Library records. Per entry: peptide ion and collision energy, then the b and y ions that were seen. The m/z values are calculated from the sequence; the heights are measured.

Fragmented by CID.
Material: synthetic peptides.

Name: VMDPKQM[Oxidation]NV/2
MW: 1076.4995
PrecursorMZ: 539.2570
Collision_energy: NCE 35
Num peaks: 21
231.116 278 b2
232.129 66 y2
286.149 1 b5++
318.163 6 y5++
346.143 584 b3
366.689 37 y6++
379.165 33 y3
423.696 34 b7++
424.203 255 y7++
443.196 43 b4
480.717 400 b8++
489.723 269 y8++
507.223 101 y4
571.291 6 b5
635.318 42 y5
699.349 32 b6
732.371 924 y6
846.385 98 b7
847.398 999 y7
960.428 19 b8
978.438 22 y8

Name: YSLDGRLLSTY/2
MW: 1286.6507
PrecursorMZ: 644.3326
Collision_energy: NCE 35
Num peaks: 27
182.081 15 y1
251.103 78 b2
283.129 164 y2
346.672 6 b6++
364.187 9 b3
370.161 220 y3
403.214 5 b7++
405.229 1 y7++
459.756 26 b8++
479.214 139 b4
483.245 30 y4
503.272 17 b9++
519.285 139 y9++
536.235 154 b5
553.796 143 b10++
562.801 27 y10++
596.329 41 y5
692.336 70 b6
752.430 17 y6
805.420 100 b7
809.452 191 y7
918.504 999 b8
924.479 213 y8
1005.536 251 b9
1037.563 170 y9
1106.584 92 b10
1124.595 45 y10

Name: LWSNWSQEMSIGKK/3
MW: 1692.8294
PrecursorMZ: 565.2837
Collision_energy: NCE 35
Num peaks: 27
223.160 2 y4++
266.676 1 y5++
275.208 4 y2
300.171 93 b2
332.197 8 y6++
332.229 8 y3
387.203 11 b3
445.313 6 y4
501.246 8 b4
504.263 12 y9++
532.345 13 y5
597.303 10 y10++
654.324 44 y11++
663.386 7 y6
687.325 7 b5
697.840 999 y12++
774.357 38 b6
774.369 38 b13++
790.880 165 y13++
792.428 30 y7
902.416 59 b7
920.487 3 y8
1007.519 2 y9
1031.458 1 b8
1162.499 1 b9
1193.598 1 y10
1362.615 1 b11

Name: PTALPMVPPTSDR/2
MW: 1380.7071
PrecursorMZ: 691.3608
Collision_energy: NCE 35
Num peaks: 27
199.108 5 b2
270.145 95 b3
290.146 1 y2
377.178 4 y3
383.229 239 b4
386.203 1 y7++
478.226 2 y4
480.282 14 b5
500.250 41 y9++
556.792 25 y10++
575.278 12 y5
592.311 3 y11++
611.322 33 b6
642.834 4 y12++
672.331 438 y6
710.391 236 b7
771.400 37 y7
807.443 7 b8
902.440 19 y8
904.496 1 b9
999.493 999 y9
1005.544 7 b10
1092.576 3 b11
1112.577 20 y10
1183.614 26 y11
1207.603 11 b12
1284.662 4 y12

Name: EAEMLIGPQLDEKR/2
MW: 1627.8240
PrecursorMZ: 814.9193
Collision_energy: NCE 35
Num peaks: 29
303.214 41 y2
330.130 33 b3
432.257 49 y3
443.243 111 y7++
461.170 37 b4
471.754 23 y8++
528.296 48 y9++
547.283 49 y4
574.254 161 b5
584.838 27 y10++
650.358 104 y11++
660.367 43 y5
687.338 90 b6
714.879 50 y12++
744.360 44 b7
750.398 62 y13++
788.426 11 y6
885.479 301 y7
942.500 999 y8
969.471 14 b9
1055.584 346 y9
1082.555 20 b10
1168.668 79 y10
1197.582 18 b11
1299.709 18 y11
1326.625 21 b12
1428.752 5 y12
1454.720 9 b13
1499.789 1 y13

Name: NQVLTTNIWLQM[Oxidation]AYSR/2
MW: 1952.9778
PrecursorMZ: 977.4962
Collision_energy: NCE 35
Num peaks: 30
342.177 121 b3
425.214 137 y3
455.261 63 b4
496.251 124 y4
556.309 32 b5
592.300 6 y9++
643.287 213 y5
649.322 10 y10++
657.357 25 b6
750.369 13 y12++
771.345 516 y6
771.400 516 b7
856.445 73 y14++
884.429 850 y7
884.484 850 b8
920.475 30 y15++
1070.509 999 y8
1070.563 999 b9
1183.593 342 y9
1183.647 342 b10
1297.636 194 y10
1311.706 120 b11
1398.683 217 y11
1458.741 103 b12
1499.731 244 y12
1529.778 105 b13
1612.815 165 y13
1692.841 100 b14
1711.884 67 y14
1779.873 39 b15

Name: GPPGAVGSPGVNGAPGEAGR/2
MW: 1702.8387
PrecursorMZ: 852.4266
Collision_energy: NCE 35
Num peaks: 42
252.134 9 b3
303.178 39 y3
309.156 14 b4
380.193 89 b5
432.220 18 y4
464.236 1 y10++
479.261 202 b6
489.242 21 y5
536.283 98 b7
541.273 13 y12++
584.789 6 y13++
586.294 570 y6
613.300 1 y14++
623.315 178 b8
657.331 37 y7
662.834 9 y15++
698.352 7 y16++
714.353 140 y8
720.367 13 b9
726.863 1 y17++
775.390 209 y18++
777.389 15 b10
823.916 67 y19++
828.396 188 y9
876.457 56 b11
927.464 34 y10
984.486 58 y11
990.500 56 b12
1047.522 14 b13
1081.538 999 y12
1118.559 209 b14
1168.571 191 y13
1215.612 5 b15
1225.592 666 y14
1272.633 11 b16
1324.660 187 y15
1395.698 20 y16
1401.676 46 b17
1452.719 54 y17
1472.713 19 b18
1529.734 10 b19
1549.772 165 y18

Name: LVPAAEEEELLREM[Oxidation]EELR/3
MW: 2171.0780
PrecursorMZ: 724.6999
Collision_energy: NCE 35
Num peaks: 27
213.160 971 b2
288.203 422 y2
310.213 116 b3
381.250 41 b4
417.246 193 y3
452.287 237 b5
546.279 436 y8++
546.288 436 y4
581.329 146 b6
602.821 603 y9++
667.343 177 y10++
675.867 916 b12++
693.324 346 y5
710.372 437 b7
731.864 291 y11++
796.385 98 y12++
813.906 226 b14++
822.366 335 y6
860.907 769 y13++
878.427 80 b15++
931.944 999 y15++
978.467 49 y7
999.490 93 b17++
1081.541 44 b10
1091.551 23 y8
1194.625 125 b11
1204.635 98 y9

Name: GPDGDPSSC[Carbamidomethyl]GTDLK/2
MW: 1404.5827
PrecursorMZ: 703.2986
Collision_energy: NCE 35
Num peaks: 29
260.197 58 y2
270.108 57 b3
327.130 19 b4
375.224 9 y3
434.197 1 y8++
442.157 346 b5
476.271 6 y4
482.724 22 y9++
533.293 37 y5
539.210 11 b6
540.237 5 y10++
568.748 3 y11++
626.242 33 b7
626.262 33 y12++
674.788 20 y13++
693.324 52 y6
713.274 11 b8
780.356 42 y7
867.388 26 y8
873.304 21 b9
930.326 6 b10
964.440 999 y9
1031.373 12 b11
1079.467 41 y10
1136.489 68 y11
1146.400 172 b12
1251.516 29 y12
1259.484 26 b13
1348.568 1 y13